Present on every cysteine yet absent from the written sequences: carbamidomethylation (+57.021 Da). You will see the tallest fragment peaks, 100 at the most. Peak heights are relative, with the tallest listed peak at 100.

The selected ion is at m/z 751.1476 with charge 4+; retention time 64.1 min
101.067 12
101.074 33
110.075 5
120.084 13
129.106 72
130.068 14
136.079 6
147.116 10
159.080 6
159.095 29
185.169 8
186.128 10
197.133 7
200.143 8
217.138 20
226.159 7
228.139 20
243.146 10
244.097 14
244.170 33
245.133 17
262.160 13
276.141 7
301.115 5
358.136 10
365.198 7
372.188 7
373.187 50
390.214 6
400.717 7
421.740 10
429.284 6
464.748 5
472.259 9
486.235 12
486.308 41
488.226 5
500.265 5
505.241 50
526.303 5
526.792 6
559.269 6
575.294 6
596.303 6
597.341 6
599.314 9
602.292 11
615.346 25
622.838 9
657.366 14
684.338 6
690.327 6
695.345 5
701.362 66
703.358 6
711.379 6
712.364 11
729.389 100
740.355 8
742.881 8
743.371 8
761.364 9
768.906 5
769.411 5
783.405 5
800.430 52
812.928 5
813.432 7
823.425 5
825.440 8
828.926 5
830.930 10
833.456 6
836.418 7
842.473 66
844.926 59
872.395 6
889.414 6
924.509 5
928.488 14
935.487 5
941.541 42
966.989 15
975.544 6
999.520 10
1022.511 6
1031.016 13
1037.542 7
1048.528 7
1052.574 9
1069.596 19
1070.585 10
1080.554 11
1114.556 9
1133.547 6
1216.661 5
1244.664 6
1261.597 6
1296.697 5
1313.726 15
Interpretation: KFNDPVVQADM[+15.9949]KLWPFQVINEGGKPK
Match confidence: confident
Precursor error: +2.7 ppm; Explained intensity: 62%; Cleavages seen: 19 of 25; Species: Homo sapiens; Observed mass: 3000.561 Da; Order not fixed by the main ion series: K1-N3, L13-W14, G23-K26
Matched peaks:
int(GGK) 243.146
int(NEG) 301.115
int(NEGG) 358.136
y7^2+ 365.198
int(EGGK) 372.188
b3-NH3 373.187
b3 390.214
b7^2+ 400.717
y8^2+ 421.740
y4 429.284
b8^2+ 464.748
int(PFQV) 472.259
y5 486.308
b9^2+ 500.265
b4 505.241
y10-H2O^2+ 526.303
y10-NH3^2+ 526.792
int(WPFQ) 559.269
y6-H2O 597.341
b5 602.292
y6 615.346
y12^2+ 657.366
b6-NH3 684.338
b12^2+ 695.345
b6 701.362
y7-H2O 711.379
y7-NH3 712.364
y7 729.389
b13-H2O^2+ 742.881
b13-NH3^2+ 743.371
b7-NH3 783.405
b7 800.430
y8-NH3 825.440
b14-NH3^2+ 836.418
y8 842.473
b14^2+ 844.926
y9-NH3 924.509
b8 928.488
y9 941.541
b16^2+ 966.989
b9 999.520
b17-NH3^2+ 1022.511
b17^2+ 1031.016
y18^2+ 1037.542
y10-NH3 1052.574
y10 1069.596
b18^2+ 1080.554
b10 1114.556
y11 1216.661
b11 1261.597
y12-NH3 1296.697
y12 1313.726

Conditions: The biological source of the sample is Homo sapiens. Recorded for this sample: material: ejaculated spermatozoa. The protease here was trypsin. Fragmentation = HCD.